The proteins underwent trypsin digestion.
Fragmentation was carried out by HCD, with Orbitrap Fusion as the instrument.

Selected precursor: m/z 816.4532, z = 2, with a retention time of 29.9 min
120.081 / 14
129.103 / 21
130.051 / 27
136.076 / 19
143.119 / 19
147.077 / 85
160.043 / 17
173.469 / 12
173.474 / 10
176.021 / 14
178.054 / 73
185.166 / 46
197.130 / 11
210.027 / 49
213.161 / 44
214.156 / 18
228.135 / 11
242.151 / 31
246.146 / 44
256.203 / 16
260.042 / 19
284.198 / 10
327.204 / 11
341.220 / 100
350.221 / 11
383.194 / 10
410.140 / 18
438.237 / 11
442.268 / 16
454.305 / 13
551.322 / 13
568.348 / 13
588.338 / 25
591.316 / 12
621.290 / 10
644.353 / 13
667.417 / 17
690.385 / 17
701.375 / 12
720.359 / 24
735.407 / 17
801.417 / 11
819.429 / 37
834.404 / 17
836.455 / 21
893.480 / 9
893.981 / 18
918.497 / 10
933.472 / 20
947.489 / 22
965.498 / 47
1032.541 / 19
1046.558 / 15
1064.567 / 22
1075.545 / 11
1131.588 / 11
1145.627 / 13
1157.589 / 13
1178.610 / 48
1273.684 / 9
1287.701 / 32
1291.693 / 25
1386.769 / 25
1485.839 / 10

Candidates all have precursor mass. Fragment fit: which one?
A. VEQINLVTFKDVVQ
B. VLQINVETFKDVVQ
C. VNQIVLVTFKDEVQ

B fits best.

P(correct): 0.99
Peak identities: 120.08 Imm-F | 130.05 y1-NH3 | 147.08 y1 | 185.17 a2 | 213.16 b2 | 214.16 int LQ-CO | 228.14 y2-H2O | 242.15 int LQ | 246.15 y2 | 327.20 y3-H2O | 341.22 b3 | 442.27 int KDVV | 454.31 b4 | 551.32 b5-NH3 | 568.35 b5 | 588.34 y5 | 644.35 b11²⁺ | 667.42 b6 | 701.38 y12-H2O²⁺ | 735.41 y6 | 819.43 y7-NH3 | 836.46 y7 | 947.49 y8-H2O | 965.50 y8 | 1046.56 y9-H2O | 1064.57 y9 | 1178.61 y10 | 1273.68 y11-H2O | 1287.70 b11 | 1291.69 y11 | 1386.77 b12 | 1485.84 b13